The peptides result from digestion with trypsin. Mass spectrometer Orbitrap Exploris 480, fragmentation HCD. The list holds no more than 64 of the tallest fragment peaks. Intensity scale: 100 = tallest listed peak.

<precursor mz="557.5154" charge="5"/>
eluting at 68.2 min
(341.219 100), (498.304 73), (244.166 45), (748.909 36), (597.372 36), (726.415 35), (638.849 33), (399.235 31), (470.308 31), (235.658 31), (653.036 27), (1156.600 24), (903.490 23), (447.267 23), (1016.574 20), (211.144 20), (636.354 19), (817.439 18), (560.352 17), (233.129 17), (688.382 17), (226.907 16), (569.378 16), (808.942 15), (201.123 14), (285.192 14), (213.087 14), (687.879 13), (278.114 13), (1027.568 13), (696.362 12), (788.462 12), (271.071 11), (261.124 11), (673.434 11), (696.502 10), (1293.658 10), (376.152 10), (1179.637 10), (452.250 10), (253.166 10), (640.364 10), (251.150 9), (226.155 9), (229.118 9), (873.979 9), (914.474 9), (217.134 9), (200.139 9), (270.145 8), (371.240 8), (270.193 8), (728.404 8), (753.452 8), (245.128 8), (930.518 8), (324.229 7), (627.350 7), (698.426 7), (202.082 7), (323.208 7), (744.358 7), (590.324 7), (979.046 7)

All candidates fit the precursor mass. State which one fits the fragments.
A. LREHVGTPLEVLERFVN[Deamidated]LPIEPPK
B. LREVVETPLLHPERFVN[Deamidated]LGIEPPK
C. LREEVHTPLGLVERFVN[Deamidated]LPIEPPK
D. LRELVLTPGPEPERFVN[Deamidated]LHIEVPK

LREVVETPLLHPERFVN[Deamidated]LGIEPPK, option B.

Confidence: very likely
Assignments: {"201.12": "int. EV-CO", "211.14": "int. PL", "226.16": "y2-H2O", "229.12": "int. EV", "244.17": "y2", "251.15": "int. LH", "253.17": "b2-NH3", "270.19": "b2", "323.21": "y3-H2O", "324.23": "int. PLL", "341.22": "y3", "371.24": "a3", "399.24": "b3", "452.25": "y4-H2O", "470.31": "a4", "498.30": "b4", "569.38": "a5", "597.37": "b5", "627.35": "y11-NH3^2", "640.36": "y6", "653.04": "y17^3", "726.42": "b6", "748.91": "y13^2", "753.45": "y7", "817.44": "y14^2", "873.98": "y15^2", "930.52": "y16^2", "979.05": "y17^2"}